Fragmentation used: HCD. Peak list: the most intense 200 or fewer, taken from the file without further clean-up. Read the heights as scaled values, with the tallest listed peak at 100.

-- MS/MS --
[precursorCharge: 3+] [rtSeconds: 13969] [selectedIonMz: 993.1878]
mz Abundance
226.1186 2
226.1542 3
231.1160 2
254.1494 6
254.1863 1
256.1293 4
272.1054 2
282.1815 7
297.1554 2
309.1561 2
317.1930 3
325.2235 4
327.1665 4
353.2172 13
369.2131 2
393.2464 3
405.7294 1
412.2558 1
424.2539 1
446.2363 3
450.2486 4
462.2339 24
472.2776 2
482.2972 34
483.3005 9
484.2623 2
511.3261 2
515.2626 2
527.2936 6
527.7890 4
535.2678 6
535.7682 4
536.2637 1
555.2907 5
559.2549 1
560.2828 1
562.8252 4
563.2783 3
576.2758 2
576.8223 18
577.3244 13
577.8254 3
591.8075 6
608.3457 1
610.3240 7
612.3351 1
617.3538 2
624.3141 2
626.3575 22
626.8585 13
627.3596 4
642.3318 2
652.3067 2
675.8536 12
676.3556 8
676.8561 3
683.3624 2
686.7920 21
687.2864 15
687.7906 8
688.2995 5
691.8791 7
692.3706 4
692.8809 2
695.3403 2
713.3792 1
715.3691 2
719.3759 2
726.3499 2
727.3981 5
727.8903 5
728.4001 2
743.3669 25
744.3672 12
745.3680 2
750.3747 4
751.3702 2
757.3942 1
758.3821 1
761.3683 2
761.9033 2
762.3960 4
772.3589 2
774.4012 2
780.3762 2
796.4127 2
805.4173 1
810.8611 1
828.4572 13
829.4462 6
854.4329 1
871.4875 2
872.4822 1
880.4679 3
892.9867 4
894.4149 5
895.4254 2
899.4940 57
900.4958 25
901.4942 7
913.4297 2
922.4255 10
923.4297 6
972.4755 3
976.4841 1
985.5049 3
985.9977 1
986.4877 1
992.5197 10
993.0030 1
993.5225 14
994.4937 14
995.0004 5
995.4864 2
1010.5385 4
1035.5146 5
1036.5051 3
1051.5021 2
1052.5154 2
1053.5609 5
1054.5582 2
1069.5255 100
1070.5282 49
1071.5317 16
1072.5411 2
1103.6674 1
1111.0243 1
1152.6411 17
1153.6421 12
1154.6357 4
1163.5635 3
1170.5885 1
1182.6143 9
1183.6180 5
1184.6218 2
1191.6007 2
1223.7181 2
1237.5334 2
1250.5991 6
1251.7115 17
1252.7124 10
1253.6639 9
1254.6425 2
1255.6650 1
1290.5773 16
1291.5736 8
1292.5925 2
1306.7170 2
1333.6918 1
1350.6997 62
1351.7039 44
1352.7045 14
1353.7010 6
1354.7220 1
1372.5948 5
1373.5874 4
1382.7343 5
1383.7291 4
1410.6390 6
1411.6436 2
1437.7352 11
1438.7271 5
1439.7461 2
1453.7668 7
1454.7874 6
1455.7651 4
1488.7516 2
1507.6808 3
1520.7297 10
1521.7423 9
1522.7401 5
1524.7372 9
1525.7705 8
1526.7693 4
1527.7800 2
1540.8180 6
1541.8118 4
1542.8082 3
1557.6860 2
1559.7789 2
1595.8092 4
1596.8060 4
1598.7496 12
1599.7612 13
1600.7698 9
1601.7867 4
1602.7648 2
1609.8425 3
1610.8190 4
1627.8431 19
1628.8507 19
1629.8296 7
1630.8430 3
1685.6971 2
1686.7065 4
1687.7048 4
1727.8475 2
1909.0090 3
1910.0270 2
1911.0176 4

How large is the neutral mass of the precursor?
2976.542 Da, calculated as (m/z − 1.00728) × 3.

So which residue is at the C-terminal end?
Arginine [R].

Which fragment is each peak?
int(QP) at 226.1186 | int(VM) at 231.1160 | int(PGV) at 254.1494 | int(SPA) at 256.1293 | int(IAP) at 282.1815 | int(QPA) at 297.1554 | int(PTQ-18) at 309.1561 | y3 at 317.1930 | int(PTQ) at 327.1665 | int(PGVV) at 353.2172 | int(SPAL) at 369.2131 | b8-18^2+ at 405.7294 | y4 at 446.2363 | b9^2+ at 450.2486 | int(PGVVM) at 484.2623 | b5 at 527.2936 | y10^2+ at 535.2678 | y10^2+ 13C at 535.7682 | b12^2+ at 576.8223 | b12^2+ 13C at 577.3244 | b12^2+ 13C2 at 577.8254 | y11^2+ at 591.8075 | b13-18^2+ at 617.3538 | b13^2+ at 626.3575 | b13^2+ 13C at 626.8585 | b13^2+ 13C2 at 627.3596 | y13^2+ at 675.8536 | y13^2+ 13C at 676.3556 | y13^2+ 13C2 at 676.8561 | b14-17^2+ at 683.3624 | b14^2+ at 691.8791 | b7 at 715.3691 | y14^2+ at 719.3759 | y7-17 at 726.3499 | b15^2+ at 727.3981 | y7 at 743.3669 | y7 13C at 744.3672 | y7 13C2 at 745.3680 | b16-18^2+ at 761.9033 | b16-17^2+ at 762.3960 | b17-18^2+ at 805.4173 | b8 at 828.4572 | b18-17^2+ at 854.4329 | b9 at 899.4940 | b9 13C at 900.4958 | b9 13C2 at 901.4942 | y9 at 972.4755 | y10-18 at 1051.5021 | y10-17 at 1052.5154 | b11 at 1053.5609 | b11 13C at 1054.5582 | y10 at 1069.5255 | y10 13C at 1070.5282 | y10 13C2 at 1071.5317 | y10 13C3 at 1072.5411 | b12 at 1152.6411 | b12 13C at 1153.6421 | b12 13C2 at 1154.6357 | y11 at 1182.6143 | y11 13C at 1183.6180 | y11 13C2 at 1184.6218 | a13 at 1223.7181 | b13 at 1251.7115 | b13 13C at 1252.7124 | y12 at 1253.6639 | y13-17 at 1333.6918 | y13 at 1350.6997 | y13 13C at 1351.7039 | y13 13C2 at 1352.7045 | y13 13C3 at 1353.7010 | b14 at 1382.7343 | b14 13C at 1383.7291 | y14 at 1437.7352 | y14 13C at 1438.7271 | b15 at 1453.7668 | b16 at 1540.8180 | b16 13C at 1541.8118 | b16 13C2 at 1542.8082 | y16 at 1595.8092 | y16 13C at 1596.8060 | b17-18 at 1609.8425 | b17-17 at 1610.8190 | b17 at 1627.8431 | b17 13C at 1628.8507 | b20 at 1909.0090 | b20 13C at 1910.0270 | b20 13C2 at 1911.0176

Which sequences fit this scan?
RTAPTSTIAPGVVMASSPALPTQPAEEAAR
Probability: 0.99

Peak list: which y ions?
y3, y4, y7, y9, y10, y11, y12, y13, y14 and y16.

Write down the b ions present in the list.
b5, b7, b8, b9, b11, b12, b13, b14, b15, b16, b17 and b20.

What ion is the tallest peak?
What appears at m/z 1069.5255 is y10, namely the last 10 residues (PTQPAEEAAR), charge 1+.